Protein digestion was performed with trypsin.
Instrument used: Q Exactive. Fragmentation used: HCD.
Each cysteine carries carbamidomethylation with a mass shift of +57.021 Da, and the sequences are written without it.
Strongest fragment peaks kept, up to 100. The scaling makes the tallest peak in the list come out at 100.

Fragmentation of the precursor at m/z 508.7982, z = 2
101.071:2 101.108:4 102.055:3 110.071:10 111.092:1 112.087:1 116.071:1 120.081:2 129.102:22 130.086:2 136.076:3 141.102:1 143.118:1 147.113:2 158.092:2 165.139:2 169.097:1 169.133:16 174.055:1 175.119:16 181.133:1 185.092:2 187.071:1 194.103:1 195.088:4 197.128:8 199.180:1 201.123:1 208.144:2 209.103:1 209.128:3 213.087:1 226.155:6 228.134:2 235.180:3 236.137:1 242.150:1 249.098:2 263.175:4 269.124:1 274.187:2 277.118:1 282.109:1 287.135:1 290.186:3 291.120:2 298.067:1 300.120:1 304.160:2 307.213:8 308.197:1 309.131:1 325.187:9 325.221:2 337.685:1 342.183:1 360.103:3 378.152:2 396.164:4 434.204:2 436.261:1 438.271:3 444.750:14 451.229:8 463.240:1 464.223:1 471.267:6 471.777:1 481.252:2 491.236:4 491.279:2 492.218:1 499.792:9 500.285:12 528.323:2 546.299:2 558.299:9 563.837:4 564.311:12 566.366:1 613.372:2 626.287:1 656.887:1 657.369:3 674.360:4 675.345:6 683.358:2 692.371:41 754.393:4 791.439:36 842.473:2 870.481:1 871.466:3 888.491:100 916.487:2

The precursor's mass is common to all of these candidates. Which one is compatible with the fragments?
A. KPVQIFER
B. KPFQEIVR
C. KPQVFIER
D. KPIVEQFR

A (KPVQIFER). Counting the matched b and y ions gives 12 for A, 7 for B, 8 for C and 6 for D.

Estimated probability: 99%
Marked peaks:
101.071 imm Q
101.108 a1
102.055 imm E
112.087 imm R-17
120.081 imm F
158.092 y1-17
169.133 int. PV-28
175.119 y1
197.128 int. PV
208.144 b2-18
209.128 b2-17
226.155 b2
228.134 int. VQ
242.150 int. QI
277.118 int. FE
287.135 y2-17
304.160 y2
307.213 b3-18
308.197 b3-17
325.187 int. PVQ
325.221 b3
337.685 y5-18^2+
434.204 y3-17
438.271 int. PVQI
444.750 y7^2+
451.229 y3
499.792 precursor-18^2+
500.285 precursor-17^2+
546.299 y4-18
564.311 y4
566.366 b5
674.360 y5-18
675.345 y5-17
692.371 y5
791.439 y6
842.473 b7
870.481 y7-18
871.466 y7-17
888.491 y7